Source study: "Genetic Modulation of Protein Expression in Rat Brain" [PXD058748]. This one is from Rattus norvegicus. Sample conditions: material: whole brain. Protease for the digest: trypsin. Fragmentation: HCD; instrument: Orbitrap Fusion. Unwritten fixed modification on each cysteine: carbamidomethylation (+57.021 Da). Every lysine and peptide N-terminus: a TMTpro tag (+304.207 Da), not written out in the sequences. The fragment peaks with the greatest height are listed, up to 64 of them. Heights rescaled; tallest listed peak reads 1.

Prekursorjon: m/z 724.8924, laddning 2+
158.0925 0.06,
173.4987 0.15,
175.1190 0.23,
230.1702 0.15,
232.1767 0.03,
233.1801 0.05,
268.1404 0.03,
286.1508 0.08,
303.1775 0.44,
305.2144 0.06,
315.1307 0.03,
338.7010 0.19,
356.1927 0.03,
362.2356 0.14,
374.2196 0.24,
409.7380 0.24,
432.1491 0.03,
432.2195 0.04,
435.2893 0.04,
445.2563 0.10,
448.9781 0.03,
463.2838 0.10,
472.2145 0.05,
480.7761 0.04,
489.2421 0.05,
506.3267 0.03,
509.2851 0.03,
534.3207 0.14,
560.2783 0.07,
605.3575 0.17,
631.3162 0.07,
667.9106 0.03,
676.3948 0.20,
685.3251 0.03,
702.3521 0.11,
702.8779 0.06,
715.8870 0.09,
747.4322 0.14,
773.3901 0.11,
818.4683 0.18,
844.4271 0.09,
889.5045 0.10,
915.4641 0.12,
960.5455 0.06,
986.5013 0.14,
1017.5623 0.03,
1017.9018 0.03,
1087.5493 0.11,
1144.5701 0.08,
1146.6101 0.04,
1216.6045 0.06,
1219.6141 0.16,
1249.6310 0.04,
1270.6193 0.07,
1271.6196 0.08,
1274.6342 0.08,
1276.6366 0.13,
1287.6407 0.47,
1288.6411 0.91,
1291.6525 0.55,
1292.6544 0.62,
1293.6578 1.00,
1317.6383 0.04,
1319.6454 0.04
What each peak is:
  158.0925 y1-NH3
  175.1190 y1
  286.1508 y3-NH3
  303.1775 y3
  305.2144 whole tag
  315.1307 internal-AGEG
  362.2356 b1
  432.2195 y4
  435.2893 a2
  463.2838 b2
  472.2145 y5-NH3
  489.2421 y5
  506.3267 a3
  534.3207 b3
  560.2783 y6
  605.3575 b4
  631.3162 y7
  676.3948 b5
  685.3251 y8-NH3
  702.3521 y8
  715.8870 precursor-H2O²⁺
  747.4322 b6
  773.3901 y9
  818.4683 b7
  844.4271 y10
  889.5045 b8
  915.4641 y11
  960.5455 b9
  986.5013 y12
  1017.5623 b10
  1087.5493 y13
  1146.6101 b11
Assignment: GTAAAAAAAGEGAR
Chance of being right: 0.99
Competing matches: none in contention
Elemental formula: C53[13C]7H102N18[15N]2O21
Cleavages seen: 12 of 13
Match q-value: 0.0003
Source protein: NIPA magnesium transporter 1 (Nipa1, A0ABK0LT49)
Location: 55-68
Species: Rattus norvegicus
Precursor neutral mass: 1447.770 Da
Residues whose order the peaks leave open: G12-A13